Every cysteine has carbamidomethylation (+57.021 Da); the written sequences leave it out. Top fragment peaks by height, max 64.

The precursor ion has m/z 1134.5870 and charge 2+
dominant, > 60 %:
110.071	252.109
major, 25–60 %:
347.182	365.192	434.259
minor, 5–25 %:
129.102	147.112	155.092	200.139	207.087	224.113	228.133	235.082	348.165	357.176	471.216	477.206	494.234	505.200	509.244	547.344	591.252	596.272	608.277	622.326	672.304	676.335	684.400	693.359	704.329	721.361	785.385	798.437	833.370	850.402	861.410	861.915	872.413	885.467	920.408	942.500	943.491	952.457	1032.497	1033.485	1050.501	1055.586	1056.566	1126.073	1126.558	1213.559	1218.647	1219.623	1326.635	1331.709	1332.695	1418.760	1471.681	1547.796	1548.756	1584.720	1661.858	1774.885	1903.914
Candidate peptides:
* HNLENLESLYLGSNHISSIK, 0.95
Share of listed intensity explained: 79%
Measured neutral mass: 2267.159 Da
Order not shown by the fragments: H1-N2, S17-I19
Fragment annotation: 110.07 -> Imm-H, 129.10 -> y1-H2O, 147.11 -> y1, 200.14 -> NL-CO internal, 224.11 -> a2, 228.13 -> NL internal, 235.08 -> b2-NH3, 252.11 -> b2, 347.18 -> b3-H2O, 348.17 -> b3-NH3, 357.18 -> NLE internal, 365.19 -> b3, 434.26 -> y4, 471.22 -> NLEN internal, 477.21 -> b4-NH3, 494.23 -> b4, 547.34 -> y5, 591.25 -> b5-NH3, 608.28 -> b5, 684.40 -> y6, 704.33 -> b6-NH3, 721.36 -> b6, 798.44 -> y7, 833.37 -> b7-NH3, 850.40 -> b7, 861.41 -> b15++, 861.92 -> b15++ M+1, 885.47 -> y8, 920.41 -> b8-NH3, 942.50 -> y9, 943.49 -> y17-H2O++, 952.46 -> b17-H2O++, 1032.50 -> b9-H2O, 1033.49 -> b9-NH3, 1055.59 -> y10, 1126.07 -> parent-NH3++, 1218.65 -> y11, 1331.71 -> y12, 1418.76 -> y13, 1547.80 -> y14, 1903.91 -> b17-H2O

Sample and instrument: Sample species: Homo sapiens. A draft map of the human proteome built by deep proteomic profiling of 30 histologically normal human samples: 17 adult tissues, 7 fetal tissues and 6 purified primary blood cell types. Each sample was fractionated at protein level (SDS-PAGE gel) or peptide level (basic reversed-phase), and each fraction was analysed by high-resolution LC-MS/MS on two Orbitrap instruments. Sample details: clinical group: histologically normal; time: adult; material: B cells; extract: basic reversed-phase peptide fractionation; method: basic reversed-phase fractionation, LTQ Orbitrap Elite; fraction: 19. Frag. method: HCD.